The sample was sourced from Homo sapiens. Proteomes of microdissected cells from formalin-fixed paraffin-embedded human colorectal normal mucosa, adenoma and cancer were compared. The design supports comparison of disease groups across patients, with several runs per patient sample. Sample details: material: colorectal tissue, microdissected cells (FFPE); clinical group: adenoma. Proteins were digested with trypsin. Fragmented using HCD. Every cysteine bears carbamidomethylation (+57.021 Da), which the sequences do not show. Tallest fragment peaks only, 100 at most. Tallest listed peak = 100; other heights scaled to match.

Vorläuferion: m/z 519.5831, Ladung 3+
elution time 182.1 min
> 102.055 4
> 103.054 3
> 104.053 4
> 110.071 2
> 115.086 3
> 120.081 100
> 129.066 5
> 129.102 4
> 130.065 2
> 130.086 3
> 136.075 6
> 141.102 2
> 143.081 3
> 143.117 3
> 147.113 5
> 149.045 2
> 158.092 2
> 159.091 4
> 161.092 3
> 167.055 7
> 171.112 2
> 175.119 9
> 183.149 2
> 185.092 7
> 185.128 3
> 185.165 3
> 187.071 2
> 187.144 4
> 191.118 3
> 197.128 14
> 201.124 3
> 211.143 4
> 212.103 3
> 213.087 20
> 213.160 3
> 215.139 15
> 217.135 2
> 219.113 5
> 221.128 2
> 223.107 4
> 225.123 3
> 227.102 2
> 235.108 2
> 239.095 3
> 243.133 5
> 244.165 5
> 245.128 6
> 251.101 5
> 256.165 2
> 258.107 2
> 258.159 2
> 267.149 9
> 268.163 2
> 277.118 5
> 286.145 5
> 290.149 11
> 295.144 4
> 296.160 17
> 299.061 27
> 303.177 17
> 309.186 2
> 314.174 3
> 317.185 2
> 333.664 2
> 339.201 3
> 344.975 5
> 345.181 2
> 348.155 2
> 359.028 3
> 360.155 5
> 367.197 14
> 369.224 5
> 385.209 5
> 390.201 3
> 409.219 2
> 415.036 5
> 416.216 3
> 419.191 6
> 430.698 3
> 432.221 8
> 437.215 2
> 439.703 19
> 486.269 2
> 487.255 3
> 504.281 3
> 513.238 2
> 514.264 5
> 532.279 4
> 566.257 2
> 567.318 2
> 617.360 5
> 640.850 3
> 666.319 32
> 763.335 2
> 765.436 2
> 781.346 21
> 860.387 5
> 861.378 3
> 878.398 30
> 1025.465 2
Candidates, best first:
* EIAAFFPDFSEQR [firm]
Modifications: none | Calculated monoisotopic mass: 1555.7307 Da | Intensity explained: 66% | Measured neutral mass: 1555.727 Da | Order not fixed by the main ion series: E1-I2, F9-S10
Peak assignments:
a1 102.06
internal AA-CO 115.09
immonium F 120.08
internal AA 143.08
y1-NH3 158.09
y1 175.12
internal PD-CO 185.09
internal IA 185.13
internal AF-CO 191.12
internal PD 213.09
a2 215.14
internal FP-CO 217.14
internal AF 219.11
b2-H2O 225.12
internal FS 235.11
b2 243.13
internal FP 245.13
internal IAA 256.17
internal EQ 258.11
internal FF-CO 267.15
internal AAF 290.15
internal FF 295.14
b3-H2O 296.16
y2 303.18
b3 314.17
y5^2+ 333.66
internal FPD 360.16
b4-H2O 367.20
b4 385.21
y7-H2O^2+ 430.70
y3 432.22
internal AAFF 437.22
y7^2+ 439.70
a5 504.28
y8^2+ 513.24
b5-H2O 514.26
b5 532.28
y5 666.32
y6-H2O 763.34
y6 781.35
y7-H2O 860.39
y7-NH3 861.38
y7 878.40
y8 1025.47